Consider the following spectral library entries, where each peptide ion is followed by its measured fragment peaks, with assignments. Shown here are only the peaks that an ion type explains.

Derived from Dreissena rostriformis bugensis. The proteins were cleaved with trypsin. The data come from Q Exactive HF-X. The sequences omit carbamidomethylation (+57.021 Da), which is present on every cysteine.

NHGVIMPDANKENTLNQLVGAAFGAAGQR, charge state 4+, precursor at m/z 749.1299
101.071	16	immonium Q
120.081	32	immonium F
175.119	19	y1
187.144	54	int(TL-CO)
213.087	7	int(PD)
215.139	34	int(TL)
228.133	10	int(LN)
235.083	8	b2-NH3
243.108	18	int(NQ)
252.109	28	b2
309.130	12	b3
356.192	9	int(LNQ)
360.199	20	y3
408.199	30	b4
431.237	19	y4
502.273	20	y5
504.258	8	b5-NH3
521.284	50	b5
559.294	88	y6
626.305	15	b17(3+)
626.637	24	b17(3+) isotope
652.322	57	b6
706.363	63	y7
752.349	8	b14-H2O(2+)
761.362	13	b14(2+)
777.398	40	y8
817.900	10	b15(2+)
818.405	19	b15(2+) isotope
848.435	13	y9
864.395	9	b8
866.403	8	b16-NH3(2+)
905.458	100	y10
938.957	14	b17(2+)
1004.526	41	y11
1117.602	17	y12
Estimated confidence: 99%

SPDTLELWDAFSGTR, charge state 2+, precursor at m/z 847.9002
120.081	99	immonium F
157.097	35	a2
159.092	35	immonium W
175.119	29	y1
185.092	26	b2
296.125	20	int(PDT-H2O)
300.119	33	b3
314.134	28	int(PDT)
383.156	31	b4-H2O
401.166	36	b4
638.326	67	y6
643.285	25	b6
753.347	47	y7
939.436	100	y8
1052.514	73	y9
1181.554	67	y10
1294.635	33	y11
Estimated confidence: 99%